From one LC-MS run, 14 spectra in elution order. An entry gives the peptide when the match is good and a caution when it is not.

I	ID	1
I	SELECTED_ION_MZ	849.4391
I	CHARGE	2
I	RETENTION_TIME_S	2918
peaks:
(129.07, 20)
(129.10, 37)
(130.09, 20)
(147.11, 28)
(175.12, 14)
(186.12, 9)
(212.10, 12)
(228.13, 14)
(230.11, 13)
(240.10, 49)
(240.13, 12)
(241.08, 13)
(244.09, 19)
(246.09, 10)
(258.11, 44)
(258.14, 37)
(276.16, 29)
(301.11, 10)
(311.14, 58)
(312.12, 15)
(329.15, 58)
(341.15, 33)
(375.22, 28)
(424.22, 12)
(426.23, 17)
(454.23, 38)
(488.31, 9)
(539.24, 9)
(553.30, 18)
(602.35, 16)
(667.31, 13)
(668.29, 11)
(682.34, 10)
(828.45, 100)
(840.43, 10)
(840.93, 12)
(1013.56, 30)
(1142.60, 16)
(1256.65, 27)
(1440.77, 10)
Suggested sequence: QQ(+0.98)ALNEGKPENIVEK, fairly confident, 85%; or Q(+0.98)QALNEGKPENIVEK, doubtful, 10%
Too few site-determining ions to place the modification firmly.
Peak assignments for the first candidate: y7+ at 828.45 | b3-H2O+ at 311.14 | b3+ at 329.15 | b2-H2O+ at 240.10 | b2+ at 258.11 | int PENI at 454.23 | y2-H2O+ at 258.14 | y1-H2O+ at 129.10 | int PEN at 341.15 | y9+ at 1013.56 | y2+ at 276.16 | y3+ at 375.22 | y1+ at 147.11 | y11+ at 1256.65 | y1-NH3+ at 130.09 | int NE at 244.09 | int PENIV at 553.30 | y10+ at 1142.60 | y5+ at 602.35 | b3-NH3+ at 312.12 | int LN at 228.13 | b2-NH3+ at 241.08 | a2+ at 230.11 | b6-H2O+ at 667.31 | precursor-NH3++ at 840.93 | b4-H2O+ at 424.22 | b6-NH3+ at 668.29 | precursor-H2O++ at 840.43 | int NEG at 301.11 | y13+ at 1440.77 | int PENIVE at 682.34 | y4+ at 488.31 | int GK at 186.12 | b5-NH3+ at 539.24

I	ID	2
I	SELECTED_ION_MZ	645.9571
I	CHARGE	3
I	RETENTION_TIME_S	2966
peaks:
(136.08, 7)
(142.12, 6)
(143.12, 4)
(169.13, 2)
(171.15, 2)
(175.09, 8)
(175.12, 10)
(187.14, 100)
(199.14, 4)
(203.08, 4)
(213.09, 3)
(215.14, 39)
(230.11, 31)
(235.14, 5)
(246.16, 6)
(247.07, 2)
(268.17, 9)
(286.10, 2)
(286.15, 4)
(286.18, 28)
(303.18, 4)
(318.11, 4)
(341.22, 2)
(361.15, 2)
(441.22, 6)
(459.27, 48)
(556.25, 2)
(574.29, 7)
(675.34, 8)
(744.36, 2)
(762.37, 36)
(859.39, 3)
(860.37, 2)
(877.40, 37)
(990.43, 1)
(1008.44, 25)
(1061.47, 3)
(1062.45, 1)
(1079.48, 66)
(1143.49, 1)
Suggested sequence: YVSSEQVSEEEIN(+0.98)HER, leaning, 65%
Peak assignments: y1+ at 175.12 | imm Y at 136.08 | y3+ at 441.22 | a2+ at 235.14 | y2-H2O+ at 286.15 | y4+ at 556.25 | y9+ at 1143.49

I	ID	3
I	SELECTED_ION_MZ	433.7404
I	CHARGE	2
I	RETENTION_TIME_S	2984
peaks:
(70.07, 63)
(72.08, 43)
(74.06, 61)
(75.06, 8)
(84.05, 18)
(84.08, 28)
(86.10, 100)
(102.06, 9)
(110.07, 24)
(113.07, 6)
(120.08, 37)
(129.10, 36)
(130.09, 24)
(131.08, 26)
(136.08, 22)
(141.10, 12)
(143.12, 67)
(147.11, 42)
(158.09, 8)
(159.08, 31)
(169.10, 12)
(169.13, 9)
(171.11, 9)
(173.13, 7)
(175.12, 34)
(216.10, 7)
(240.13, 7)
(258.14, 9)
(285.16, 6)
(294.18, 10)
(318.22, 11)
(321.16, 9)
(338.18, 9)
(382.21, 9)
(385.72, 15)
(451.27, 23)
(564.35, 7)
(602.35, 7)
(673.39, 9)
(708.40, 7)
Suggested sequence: TGGSILYR, confident, 99%
Peak assignments: imm L/I at 86.10 | a1+ at 74.06 | y1+ at 175.12 | b2+ at 159.08 | a2+ at 131.08 | y3+ at 451.27 | imm Y at 136.08 | int GSI at 258.14 | y2+ at 338.18 | y2-NH3+ at 321.16 | y1-NH3+ at 158.09 | y6+ at 708.40 | b3+ at 216.10 | int GSI-H2O at 240.13 | y4+ at 564.35

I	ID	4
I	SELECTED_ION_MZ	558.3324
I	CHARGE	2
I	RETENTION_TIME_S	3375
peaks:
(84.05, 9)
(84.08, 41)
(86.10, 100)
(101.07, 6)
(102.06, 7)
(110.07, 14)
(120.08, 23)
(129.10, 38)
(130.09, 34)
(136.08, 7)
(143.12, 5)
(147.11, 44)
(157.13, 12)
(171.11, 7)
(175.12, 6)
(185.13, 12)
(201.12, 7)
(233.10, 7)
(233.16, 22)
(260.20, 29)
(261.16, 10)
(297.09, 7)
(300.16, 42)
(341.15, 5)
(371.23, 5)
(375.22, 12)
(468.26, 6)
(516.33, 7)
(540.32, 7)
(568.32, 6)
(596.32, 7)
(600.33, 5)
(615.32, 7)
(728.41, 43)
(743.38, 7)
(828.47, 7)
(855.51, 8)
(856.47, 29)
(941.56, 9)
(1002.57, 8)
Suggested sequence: IFVRPDQIK, confident, 99%
Peak assignments: imm L/I at 86.10 | y1+ at 147.11 | b6+ at 728.41 | imm K-NH3 at 84.08 | y1-H2O+ at 129.10 | y1-NH3+ at 130.09 | b7+ at 856.47 | y2+ at 260.20 | imm F at 120.08 | a2+ at 233.16 | b2+ at 261.16 | imm Q-NH3 at 84.05 | y7+ at 855.51 | y8+ at 1002.57 | a7+ at 828.47 | b4+ at 516.33 | imm Q at 101.07 | int VRPD at 468.26 | int PDQ at 341.15 | y5+ at 600.33 | y3-NH3+ at 371.23

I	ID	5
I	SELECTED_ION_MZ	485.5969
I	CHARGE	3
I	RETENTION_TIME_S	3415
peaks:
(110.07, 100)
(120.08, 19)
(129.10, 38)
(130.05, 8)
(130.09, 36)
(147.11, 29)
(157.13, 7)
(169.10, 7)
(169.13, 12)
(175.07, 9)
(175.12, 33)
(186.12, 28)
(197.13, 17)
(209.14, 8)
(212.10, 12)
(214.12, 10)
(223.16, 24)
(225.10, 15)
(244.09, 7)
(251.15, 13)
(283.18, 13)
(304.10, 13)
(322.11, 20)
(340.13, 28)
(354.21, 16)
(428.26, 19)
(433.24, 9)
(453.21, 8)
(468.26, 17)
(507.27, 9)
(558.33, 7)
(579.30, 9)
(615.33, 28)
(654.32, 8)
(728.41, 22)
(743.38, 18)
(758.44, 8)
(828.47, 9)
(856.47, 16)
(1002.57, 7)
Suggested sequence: DSHIFVRPDQIK, fairly confident, 90%
Peak assignments: imm H at 110.07 | y1-H2O+ at 129.10 | y1-NH3+ at 130.09 | y1+ at 147.11 | b3+ at 340.13 | b3-H2O+ at 322.11 | imm F at 120.08 | int VRPD at 468.26 | a2+ at 175.07 | b4+ at 453.21 | y9++ at 558.33 | y8+ at 1002.57

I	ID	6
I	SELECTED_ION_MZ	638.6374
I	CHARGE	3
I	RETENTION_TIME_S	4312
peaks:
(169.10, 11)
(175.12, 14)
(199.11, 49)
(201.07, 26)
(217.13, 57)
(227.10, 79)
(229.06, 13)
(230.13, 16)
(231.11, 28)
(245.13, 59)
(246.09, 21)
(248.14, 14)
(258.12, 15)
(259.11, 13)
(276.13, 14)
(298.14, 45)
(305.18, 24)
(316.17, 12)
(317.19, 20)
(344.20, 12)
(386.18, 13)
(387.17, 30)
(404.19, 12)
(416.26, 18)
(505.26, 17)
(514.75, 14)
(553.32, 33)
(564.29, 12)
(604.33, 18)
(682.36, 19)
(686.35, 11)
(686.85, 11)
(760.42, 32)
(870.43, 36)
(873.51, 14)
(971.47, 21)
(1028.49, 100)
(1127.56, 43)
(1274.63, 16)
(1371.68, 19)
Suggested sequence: MNPEAPFVGTGMEHVAAR, confident, 99%
Peak assignments: y10+ at 1028.49 | int PEA at 298.14 | y11+ at 1127.56 | y8+ at 870.43 | y5+ at 553.32 | y9+ at 971.47 | b2+ at 246.09 | y3+ at 317.19 | y13+ at 1371.68 | y6+ at 682.36 | y4+ at 416.26 | y12+ at 1274.63 | y1+ at 175.12 | y10++ at 514.75 | b2-NH3+ at 229.06 | int PFV at 344.20 | int APF at 316.17 | y11++ at 564.29 | y13++ at 686.35 | y13++ 13C at 686.85

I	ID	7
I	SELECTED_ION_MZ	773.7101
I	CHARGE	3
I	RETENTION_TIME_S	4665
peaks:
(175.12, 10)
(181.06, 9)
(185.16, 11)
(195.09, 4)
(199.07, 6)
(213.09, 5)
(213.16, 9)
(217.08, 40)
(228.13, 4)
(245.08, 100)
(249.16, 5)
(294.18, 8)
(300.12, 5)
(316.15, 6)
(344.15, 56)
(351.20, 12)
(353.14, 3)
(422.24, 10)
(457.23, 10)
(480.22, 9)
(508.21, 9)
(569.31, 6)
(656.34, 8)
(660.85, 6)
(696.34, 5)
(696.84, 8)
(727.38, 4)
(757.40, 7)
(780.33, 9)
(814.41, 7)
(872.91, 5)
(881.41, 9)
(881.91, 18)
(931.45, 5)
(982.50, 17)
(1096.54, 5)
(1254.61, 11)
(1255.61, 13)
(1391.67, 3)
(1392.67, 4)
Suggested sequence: DEVIVPDSAHGTNPASASFAGFK at M+2, confident, 99%
Peak assignments: b2+ at 245.08 | b3+ at 344.15 | a2+ at 217.08 | y18++ 13C at 881.91 | y10+ at 982.50 | y13+ 13C at 1255.61 | y3+ at 351.20 | y13+ at 1254.61 | int VI-CO at 185.16 | y4+ at 422.24 | b4+ at 457.23 | int PDSAH at 508.21 | int VI at 213.16 | y18++ at 881.41 | y2+ at 294.18 | y14++ 13C at 696.84 | y6+ at 656.34 | y8+ at 814.41 | a3+ at 316.15 | y5+ at 569.31 | int PDS at 300.12 | y14++ at 696.34 | y11+ at 1096.54 | int PD at 213.09 | y14+ 13C at 1392.67 | int HG at 195.09 | y7+ at 727.38 | y14+ at 1391.67

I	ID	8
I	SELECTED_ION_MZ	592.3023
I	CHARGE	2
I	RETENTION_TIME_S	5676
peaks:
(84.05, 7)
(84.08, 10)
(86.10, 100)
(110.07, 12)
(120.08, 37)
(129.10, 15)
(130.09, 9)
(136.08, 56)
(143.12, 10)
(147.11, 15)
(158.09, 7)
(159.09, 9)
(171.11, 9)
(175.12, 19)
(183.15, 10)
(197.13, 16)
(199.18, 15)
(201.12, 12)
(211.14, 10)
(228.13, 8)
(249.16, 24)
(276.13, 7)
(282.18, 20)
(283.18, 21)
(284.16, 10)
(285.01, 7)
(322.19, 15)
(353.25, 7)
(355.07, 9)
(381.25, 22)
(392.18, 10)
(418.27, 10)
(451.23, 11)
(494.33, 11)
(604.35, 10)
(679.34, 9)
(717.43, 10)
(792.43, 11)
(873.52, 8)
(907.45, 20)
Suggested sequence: LYDIIDEFR, confident, 99%
Peak assignments: imm L/I at 86.10 | imm Y at 136.08 | imm F at 120.08 | a2+ at 249.16 | y7+ at 907.45 | y1+ at 175.12 | y2+ at 322.19 | y3+ at 451.23 | y6+ at 792.43 | b3+ at 392.18 | y5+ at 679.34 | y1-NH3+ at 158.09 | imm E-H2O at 84.05

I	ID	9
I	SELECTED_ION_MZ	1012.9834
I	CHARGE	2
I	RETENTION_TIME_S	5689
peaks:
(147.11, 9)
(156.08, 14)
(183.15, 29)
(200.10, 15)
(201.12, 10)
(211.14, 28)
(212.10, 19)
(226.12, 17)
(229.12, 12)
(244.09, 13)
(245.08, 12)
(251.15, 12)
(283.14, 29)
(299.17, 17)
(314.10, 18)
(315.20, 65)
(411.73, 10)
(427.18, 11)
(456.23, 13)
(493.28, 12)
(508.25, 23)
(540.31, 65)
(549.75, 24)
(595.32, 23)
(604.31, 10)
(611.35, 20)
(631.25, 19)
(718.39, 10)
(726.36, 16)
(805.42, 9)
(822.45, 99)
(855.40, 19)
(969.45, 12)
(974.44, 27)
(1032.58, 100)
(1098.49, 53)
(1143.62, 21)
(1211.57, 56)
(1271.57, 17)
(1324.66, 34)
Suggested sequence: QAVPLMNPEAPFVGTGMEH, leaning, 75%
Peak assignments: y9+ at 974.44 | y6+ at 631.25 | b3+ at 299.17 | y12+ at 1271.57 | b2+ at 200.10 | y1+ at 156.08

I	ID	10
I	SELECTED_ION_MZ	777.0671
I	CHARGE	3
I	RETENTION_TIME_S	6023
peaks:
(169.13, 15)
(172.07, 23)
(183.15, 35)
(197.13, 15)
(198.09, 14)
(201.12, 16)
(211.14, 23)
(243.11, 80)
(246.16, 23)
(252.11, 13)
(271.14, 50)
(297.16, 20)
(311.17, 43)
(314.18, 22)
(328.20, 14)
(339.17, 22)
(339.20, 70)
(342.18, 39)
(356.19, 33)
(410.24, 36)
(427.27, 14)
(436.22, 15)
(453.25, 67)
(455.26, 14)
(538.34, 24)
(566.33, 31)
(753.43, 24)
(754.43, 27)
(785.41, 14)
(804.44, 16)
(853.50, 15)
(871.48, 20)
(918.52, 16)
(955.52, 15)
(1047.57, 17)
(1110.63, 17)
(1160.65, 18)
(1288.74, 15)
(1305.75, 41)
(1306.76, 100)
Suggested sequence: AANYPFATIDPNVGIVEVPDAR, tentative, 45%
Peak assignments: y2+ at 246.16 | y9+ at 955.52 | y7+ at 785.41

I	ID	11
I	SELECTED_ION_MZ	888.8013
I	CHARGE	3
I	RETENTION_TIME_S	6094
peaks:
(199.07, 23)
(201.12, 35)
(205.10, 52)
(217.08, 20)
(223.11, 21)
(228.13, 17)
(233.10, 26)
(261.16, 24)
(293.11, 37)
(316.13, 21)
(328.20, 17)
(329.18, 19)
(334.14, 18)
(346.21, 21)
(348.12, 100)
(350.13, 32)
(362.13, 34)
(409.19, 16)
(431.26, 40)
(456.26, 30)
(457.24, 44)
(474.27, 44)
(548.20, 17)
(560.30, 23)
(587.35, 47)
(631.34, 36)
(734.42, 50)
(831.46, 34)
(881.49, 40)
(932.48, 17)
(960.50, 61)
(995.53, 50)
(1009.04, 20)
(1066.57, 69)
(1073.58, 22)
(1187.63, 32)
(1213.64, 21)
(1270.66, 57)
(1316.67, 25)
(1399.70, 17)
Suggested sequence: SMEAALTGSLLSLSNNLDTQAKAAQK at M+2, tentative, 60%
Peak assignments: b3+ at 348.12 | y9+ at 960.50 | y11+ at 1187.63 | y10+ at 1073.58 | y3+ at 346.21 | y24-H2O++ at 1213.64 | y3-NH3+ at 329.18

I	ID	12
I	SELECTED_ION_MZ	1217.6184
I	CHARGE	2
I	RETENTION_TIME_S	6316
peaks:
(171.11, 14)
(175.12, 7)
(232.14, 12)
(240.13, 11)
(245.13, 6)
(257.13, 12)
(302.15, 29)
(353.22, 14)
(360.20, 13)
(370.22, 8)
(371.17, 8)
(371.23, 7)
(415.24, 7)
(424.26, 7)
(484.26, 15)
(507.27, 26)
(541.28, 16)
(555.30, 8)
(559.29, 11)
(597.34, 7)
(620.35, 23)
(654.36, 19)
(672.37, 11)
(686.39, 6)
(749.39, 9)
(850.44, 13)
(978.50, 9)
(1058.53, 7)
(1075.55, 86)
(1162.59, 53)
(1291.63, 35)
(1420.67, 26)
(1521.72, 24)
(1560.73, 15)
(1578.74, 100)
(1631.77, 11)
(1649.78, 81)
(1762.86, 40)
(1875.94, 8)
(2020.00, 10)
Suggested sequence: AVMLGSLLAGTEESPGATEIFQGR, confident, 99%
Peak assignments: y15+ at 1578.74 | y10+ at 1075.55 | y16+ at 1649.78 | y11+ at 1162.59 | y17+ at 1762.86 | y12+ at 1291.63 | b3+ at 302.15 | y13+ at 1420.67 | y4+ at 507.27 | y14+ at 1521.72 | y5+ at 620.35 | b7-H2O+ at 654.36 | b6-H2O+ at 541.28 | y15-H2O+ at 1560.73 | b2+ at 171.11 | y7+ at 850.44 | y3+ at 360.20 | y2+ at 232.14 | b7+ at 672.37 | y16-H2O+ at 1631.77 | b6+ at 559.29 | y20+ at 2020.00 | y9+ at 978.50 | y6+ at 749.39 | y18+ at 1875.94 | y10-NH3+ at 1058.53 | int LGSL at 371.23 | y1+ at 175.12 | b4+ at 415.24 | int ML at 245.13

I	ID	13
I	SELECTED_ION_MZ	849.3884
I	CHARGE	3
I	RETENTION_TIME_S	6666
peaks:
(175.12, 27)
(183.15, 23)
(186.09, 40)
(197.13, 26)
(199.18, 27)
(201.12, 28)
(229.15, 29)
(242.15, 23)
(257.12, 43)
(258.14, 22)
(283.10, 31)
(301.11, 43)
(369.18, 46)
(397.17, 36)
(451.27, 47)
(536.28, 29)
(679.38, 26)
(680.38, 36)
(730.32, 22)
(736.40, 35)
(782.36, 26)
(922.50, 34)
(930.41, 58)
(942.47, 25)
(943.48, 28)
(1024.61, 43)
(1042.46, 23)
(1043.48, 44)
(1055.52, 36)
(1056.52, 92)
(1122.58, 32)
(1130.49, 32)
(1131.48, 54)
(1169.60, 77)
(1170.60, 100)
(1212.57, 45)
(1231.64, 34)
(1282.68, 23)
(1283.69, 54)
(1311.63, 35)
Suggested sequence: MVHN(+0.98)GIEYADMQLIAESYAMMK, tentative, 55%
Peak assignments: y8+ at 930.41 | b10+ at 1131.48 | y9+ at 1043.48 | b7+ at 782.36 | y6+ at 730.32

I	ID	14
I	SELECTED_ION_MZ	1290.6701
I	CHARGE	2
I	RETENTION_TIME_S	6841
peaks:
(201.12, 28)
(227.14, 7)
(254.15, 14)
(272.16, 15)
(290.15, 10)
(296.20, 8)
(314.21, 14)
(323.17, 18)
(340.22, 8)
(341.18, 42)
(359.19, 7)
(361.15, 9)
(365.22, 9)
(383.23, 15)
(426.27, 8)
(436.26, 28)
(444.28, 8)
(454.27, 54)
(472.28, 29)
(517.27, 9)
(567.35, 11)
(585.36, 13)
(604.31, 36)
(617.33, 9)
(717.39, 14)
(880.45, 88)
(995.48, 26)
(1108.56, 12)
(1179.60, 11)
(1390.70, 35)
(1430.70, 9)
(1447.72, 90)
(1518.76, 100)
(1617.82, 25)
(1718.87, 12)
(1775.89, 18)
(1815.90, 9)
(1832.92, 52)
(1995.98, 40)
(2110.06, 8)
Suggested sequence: SLLSAIYGGTVAGPNAIDYISNIDR, confident, 99%
Peak assignments: y14+ at 1518.76 | y13+ at 1447.72 | y7+ at 880.45 | b5-H2O+ at 454.27 | y18+ at 1832.92 | y19+ at 1995.98 | y5+ at 604.31 | y12+ at 1390.70 | b5+ at 472.28 | b2+ at 201.12 | y8+ at 995.48 | y15+ at 1617.82 | y17+ at 1775.89 | int LSA at 272.16 | b4-H2O+ at 383.23 | int LSA-H2O at 254.15 | y6+ at 717.39 | b3+ at 314.21 | b6+ at 585.36 | y16+ at 1718.87 | y9+ at 1108.56 | b6-H2O+ at 567.35 | y10+ at 1179.60 | y2+ at 290.15 | y4+ at 517.27 | y13-NH3+ at 1430.70 | y18-NH3+ at 1815.90 | b3-H2O+ at 296.20 | a5+ at 444.28

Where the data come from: Organism: Staphylococcus aureus. Recorded for this sample: strain: SA191REV (sequence type 239); material: cells; medium: LB. The protease used was trypsin. What were the spectra measured on? Q Exactive HF.